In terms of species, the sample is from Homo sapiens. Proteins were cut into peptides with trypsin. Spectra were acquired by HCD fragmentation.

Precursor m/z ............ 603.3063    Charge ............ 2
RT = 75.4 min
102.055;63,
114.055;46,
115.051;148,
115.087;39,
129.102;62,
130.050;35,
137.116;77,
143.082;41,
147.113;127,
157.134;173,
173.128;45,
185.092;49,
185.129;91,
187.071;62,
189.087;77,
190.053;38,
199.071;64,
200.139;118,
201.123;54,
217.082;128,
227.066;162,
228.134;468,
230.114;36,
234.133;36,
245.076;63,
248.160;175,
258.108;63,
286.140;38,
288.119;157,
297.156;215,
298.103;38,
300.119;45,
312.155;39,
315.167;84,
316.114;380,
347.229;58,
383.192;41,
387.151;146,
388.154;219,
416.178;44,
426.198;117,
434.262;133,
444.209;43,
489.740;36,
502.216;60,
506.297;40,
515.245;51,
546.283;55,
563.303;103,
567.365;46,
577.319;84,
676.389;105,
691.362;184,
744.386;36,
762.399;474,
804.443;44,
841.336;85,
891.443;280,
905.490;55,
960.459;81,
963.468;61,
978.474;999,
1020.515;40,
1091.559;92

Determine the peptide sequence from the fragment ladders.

Precursor m/z 603.3063, charge 2+, neutral mass 1204.598 Da.

y ladder from the C-terminus, baseline water + proton = 19.018:
y1 147.113: +128.095 = K
y2 248.160: +101.047 = T
y3 347.229: +99.069 = V
y4 434.262: +87.033 = S
y5 563.303: +129.041 = E
y6 691.362: +128.059 = Q
y7 762.399: +71.037 = A
y8 891.443: +129.044 = E
y9 978.474: +87.031 = S
y10 1091.559: +113.085 = L/I
MH+ exceeds the last y ion by 114.05, corresponding to maybe N, or G + G

b ions read from the N-terminal end; the starting point is a proton (1.007):
b? 115.051: +114.044 = maybe N, or G + G
b? 228.134: +113.083 = L/I
b? 315.167: +87.033 = S
b? 444.209: +129.042 = E
b? 515.245: +71.036 = A

These steps get as far as [114.044 Da]LSEAQESVTK, leaving the gaps open. Leu and Ile weigh the same, so both are written L.

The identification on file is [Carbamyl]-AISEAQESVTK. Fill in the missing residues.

- [Carbamyl]-A: calculated 114.043, observed 114.044
Its calculated mass is 1204.594 Da, and the precursor gives 1204.598.

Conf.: 0.99
Labelled peaks:
m/z 102.06: imm. E
m/z 115.05: b1
m/z 129.10: y1-18
m/z 147.11: y1
m/z 173.13: int IS-28
m/z 189.09: int SE-28
m/z 199.07: int SE-18
m/z 200.14: a2
m/z 201.12: int IS
m/z 217.08: int SE
m/z 228.13: b2
m/z 230.11: int QE-28
m/z 248.16: y2
m/z 258.11: int QE
m/z 288.12: int SEA
m/z 297.16: b3-18
m/z 315.17: b3
m/z 347.23: y3
m/z 416.18: int SEAQ
m/z 426.20: b4-18
m/z 434.26: y4
m/z 444.21: b4
m/z 489.74: y9^2
m/z 515.25: b5
m/z 546.28: y10^2
m/z 563.30: y5
m/z 691.36: y6
m/z 744.39: y7-18
m/z 762.40: y7
m/z 891.44: y8
m/z 960.46: y9-18
m/z 978.47: y9
m/z 1091.56: y10